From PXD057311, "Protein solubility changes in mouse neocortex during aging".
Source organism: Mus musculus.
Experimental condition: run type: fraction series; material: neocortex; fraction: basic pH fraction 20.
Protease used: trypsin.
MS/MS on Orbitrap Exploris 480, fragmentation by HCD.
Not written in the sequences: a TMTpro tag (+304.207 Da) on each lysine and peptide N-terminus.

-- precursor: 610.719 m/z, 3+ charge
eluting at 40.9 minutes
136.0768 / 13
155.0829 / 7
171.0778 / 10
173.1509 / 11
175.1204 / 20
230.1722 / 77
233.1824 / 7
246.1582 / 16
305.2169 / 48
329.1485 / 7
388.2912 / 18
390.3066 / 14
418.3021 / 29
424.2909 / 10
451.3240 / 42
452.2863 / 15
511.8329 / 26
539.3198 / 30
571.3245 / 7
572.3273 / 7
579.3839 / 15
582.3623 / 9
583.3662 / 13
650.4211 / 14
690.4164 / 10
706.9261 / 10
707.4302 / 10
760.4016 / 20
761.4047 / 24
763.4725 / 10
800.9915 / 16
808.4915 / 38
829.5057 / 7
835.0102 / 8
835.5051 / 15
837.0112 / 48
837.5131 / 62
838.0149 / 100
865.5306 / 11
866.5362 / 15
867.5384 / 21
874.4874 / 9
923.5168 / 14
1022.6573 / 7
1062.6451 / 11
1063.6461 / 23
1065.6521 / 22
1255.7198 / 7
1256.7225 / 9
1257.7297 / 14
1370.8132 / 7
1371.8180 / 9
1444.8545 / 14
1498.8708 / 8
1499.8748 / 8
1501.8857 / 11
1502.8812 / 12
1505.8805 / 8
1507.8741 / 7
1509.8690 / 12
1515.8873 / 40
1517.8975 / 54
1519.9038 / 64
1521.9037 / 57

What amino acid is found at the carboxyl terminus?
Lysine [K].

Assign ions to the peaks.
y1 at 451.3240; y2 at 579.3839; y3 at 650.4211; y5 at 808.4915; y6 at 923.5168; y8^2 at 706.9261; b1 at 418.3021; b4 at 1022.6573; b4^2 at 511.8329; b8^2 at 690.4164; b5-17 at 1062.6451; a1 at 390.3066; intact tag at 305.2169; y8^2+i at 707.4302

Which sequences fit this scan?
LGKDGTAQK, probability 99%

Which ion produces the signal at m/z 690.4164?
mz=690.4164; ion=b8^2; description=the first 8 residues (LGKDGTAQ), charge 2+

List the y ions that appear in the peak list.
y1, y2, y3, y5, y6 and y8.

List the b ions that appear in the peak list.
b1, b4 and b8.